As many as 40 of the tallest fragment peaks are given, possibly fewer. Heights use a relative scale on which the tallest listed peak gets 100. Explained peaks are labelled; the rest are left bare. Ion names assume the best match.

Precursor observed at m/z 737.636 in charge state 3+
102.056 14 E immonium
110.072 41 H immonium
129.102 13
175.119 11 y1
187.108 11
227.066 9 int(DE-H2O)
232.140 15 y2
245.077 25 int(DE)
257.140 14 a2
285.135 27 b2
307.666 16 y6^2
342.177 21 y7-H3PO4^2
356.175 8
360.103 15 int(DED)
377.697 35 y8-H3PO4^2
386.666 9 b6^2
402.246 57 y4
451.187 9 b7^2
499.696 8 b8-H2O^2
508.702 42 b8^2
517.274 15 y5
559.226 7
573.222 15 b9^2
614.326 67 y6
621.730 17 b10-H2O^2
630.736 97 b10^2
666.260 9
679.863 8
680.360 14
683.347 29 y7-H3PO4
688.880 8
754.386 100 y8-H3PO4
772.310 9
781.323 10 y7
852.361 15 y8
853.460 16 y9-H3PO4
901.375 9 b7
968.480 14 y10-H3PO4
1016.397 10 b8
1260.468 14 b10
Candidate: HFKDEDEDEDVAS[+79.9663]PDGLGR, secure
PTMs: phosphorylation on S13; Chemical formula: C88H132N25O40P; Explained intensity: 90%; Cleavages seen: 13 of 18; From protein: Zinc finger and BTB domain-containing protein 7A (ZBTB7A, O95365); Protein's organism: Homo sapiens

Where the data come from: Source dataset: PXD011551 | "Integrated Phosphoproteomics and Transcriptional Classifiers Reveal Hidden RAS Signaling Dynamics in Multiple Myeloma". Organism: Homo sapiens. Sample details: health: multiple myeloma; strain: MM.1S; extract: phosphopeptide enrichment (Fe3+-IMAC). Proteolysis: trypsin. Instrument: Q Exactive Plus, HCD.